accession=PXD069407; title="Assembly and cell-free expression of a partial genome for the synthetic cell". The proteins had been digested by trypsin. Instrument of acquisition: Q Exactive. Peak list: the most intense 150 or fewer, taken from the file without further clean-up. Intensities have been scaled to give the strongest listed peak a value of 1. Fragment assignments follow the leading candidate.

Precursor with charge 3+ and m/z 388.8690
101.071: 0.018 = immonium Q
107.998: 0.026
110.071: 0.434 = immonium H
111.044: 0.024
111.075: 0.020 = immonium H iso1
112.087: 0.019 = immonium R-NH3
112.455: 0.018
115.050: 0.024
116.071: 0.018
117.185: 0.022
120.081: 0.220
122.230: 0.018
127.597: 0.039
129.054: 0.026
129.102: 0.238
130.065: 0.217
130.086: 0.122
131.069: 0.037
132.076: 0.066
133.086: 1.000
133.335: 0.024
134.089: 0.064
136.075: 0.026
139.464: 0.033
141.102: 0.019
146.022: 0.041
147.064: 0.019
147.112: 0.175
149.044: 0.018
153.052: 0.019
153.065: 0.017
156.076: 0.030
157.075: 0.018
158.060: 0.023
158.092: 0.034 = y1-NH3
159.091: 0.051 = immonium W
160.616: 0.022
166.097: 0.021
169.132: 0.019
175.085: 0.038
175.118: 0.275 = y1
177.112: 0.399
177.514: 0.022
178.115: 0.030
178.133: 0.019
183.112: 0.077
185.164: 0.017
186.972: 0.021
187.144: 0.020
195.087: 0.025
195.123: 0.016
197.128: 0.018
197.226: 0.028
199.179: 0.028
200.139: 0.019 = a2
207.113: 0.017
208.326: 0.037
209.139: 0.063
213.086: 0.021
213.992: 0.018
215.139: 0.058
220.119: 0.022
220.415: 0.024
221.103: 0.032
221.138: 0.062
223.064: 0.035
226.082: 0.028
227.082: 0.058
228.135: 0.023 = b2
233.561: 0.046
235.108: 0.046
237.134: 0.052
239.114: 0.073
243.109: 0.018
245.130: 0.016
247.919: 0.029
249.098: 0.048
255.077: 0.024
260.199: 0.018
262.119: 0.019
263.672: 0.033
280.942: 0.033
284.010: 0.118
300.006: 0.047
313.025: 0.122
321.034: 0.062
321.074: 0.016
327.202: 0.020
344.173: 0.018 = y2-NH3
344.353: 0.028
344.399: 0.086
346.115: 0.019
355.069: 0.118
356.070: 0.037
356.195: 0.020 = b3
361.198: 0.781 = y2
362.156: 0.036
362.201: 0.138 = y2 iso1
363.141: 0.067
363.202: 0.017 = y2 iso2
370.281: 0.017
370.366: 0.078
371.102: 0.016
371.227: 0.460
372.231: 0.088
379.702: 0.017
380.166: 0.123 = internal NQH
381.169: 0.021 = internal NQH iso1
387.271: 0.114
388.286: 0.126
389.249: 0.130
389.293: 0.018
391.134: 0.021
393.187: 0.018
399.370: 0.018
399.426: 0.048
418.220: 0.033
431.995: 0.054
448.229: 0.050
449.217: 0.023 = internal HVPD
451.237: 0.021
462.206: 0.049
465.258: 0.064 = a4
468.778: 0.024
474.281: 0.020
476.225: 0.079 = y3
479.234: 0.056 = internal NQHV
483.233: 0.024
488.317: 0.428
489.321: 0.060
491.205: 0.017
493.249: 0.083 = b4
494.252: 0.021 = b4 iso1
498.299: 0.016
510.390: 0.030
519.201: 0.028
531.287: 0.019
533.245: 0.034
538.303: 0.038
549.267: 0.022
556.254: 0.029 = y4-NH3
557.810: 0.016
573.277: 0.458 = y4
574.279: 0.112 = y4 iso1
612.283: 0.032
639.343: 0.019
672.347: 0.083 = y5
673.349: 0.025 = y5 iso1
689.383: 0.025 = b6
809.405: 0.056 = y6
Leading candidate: LNQHVPDWR
Probability: 99%
Modifications: none; Elemental formula: C52H77N17O14; Monoisotopic mass: 1163.5836 Da; Precursor error: +1.4 ppm; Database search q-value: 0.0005; Neutral mass: 1163.585 Da; Peptide ends: one end was not made by the enzyme; Stretches of unproven order: L1-N2